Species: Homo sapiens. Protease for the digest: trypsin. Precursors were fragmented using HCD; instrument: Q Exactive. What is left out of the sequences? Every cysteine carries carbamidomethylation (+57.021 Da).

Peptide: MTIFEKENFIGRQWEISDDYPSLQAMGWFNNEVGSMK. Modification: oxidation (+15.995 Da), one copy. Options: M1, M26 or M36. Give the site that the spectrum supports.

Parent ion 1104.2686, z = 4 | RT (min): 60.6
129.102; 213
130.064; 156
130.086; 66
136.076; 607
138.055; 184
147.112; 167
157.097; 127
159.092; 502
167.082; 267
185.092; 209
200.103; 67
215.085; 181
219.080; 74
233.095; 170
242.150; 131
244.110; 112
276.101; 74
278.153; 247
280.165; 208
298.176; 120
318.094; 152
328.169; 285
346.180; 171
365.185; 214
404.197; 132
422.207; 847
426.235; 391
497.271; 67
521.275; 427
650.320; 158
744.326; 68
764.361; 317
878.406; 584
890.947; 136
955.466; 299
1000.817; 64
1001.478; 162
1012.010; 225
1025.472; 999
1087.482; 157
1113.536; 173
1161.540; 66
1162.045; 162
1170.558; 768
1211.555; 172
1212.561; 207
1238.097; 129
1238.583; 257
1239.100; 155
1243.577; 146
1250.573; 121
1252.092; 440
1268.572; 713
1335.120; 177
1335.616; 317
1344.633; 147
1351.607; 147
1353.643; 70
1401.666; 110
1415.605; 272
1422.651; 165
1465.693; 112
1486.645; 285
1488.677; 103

Judged by y4 at 422.207, y9 at 1025.472 and y11 at 1268.572, the fit is to M26 and not to M36. Modification at M26 explains b15++ at 955.466, b19++ at 1170.558 and b20++ at 1252.092; modification at M1 does not. Modified at M26: MTIFEKENFIGRQWEISDDYPSLQAM(ox)GWFNNEVGSMK.

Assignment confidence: secure, 99%
Fragment assignments: y1-H2O at 129.102, y1-NH3 at 130.086, Y immonium at 136.076, y1 at 147.112, internal VG at 157.097, W immonium at 159.092, internal PS-H2O at 167.082, internal PS at 185.092, internal QA at 200.103, b2-H2O at 215.085, internal AM(ox) at 219.080, b2 at 233.095, internal LQ at 242.150, internal GW at 244.110, internal AM(ox)G at 276.101, y2 at 278.153, internal PSL-H2O at 280.165, internal PSL at 298.176, internal SDD at 318.094, b3-H2O at 328.169, b3 at 346.180, y3 at 365.185, y4-H2O at 404.197, y4 at 422.207, internal PSLQ at 426.235, internal PSLQA at 497.271, y5 at 521.275, y6 at 650.320, y7 at 764.361, y8 at 878.406, b14++ at 890.947, b15++ at 955.466, b16++ at 1012.010, y9 at 1025.472, b19-H2O++ at 1161.540, b19-NH3++ at 1162.045, b19++ at 1170.558, y10 at 1211.555, y10 13C at 1212.561, b20-NH3++ at 1243.577, y11-H2O at 1250.573, b20++ at 1252.092, y11 at 1268.572, b22-H2O++ at 1335.120, b22-NH3++ at 1335.616, y12-CH4SO at 1351.607, y12 at 1415.605, y13-CH4SO at 1422.651, y13 at 1486.645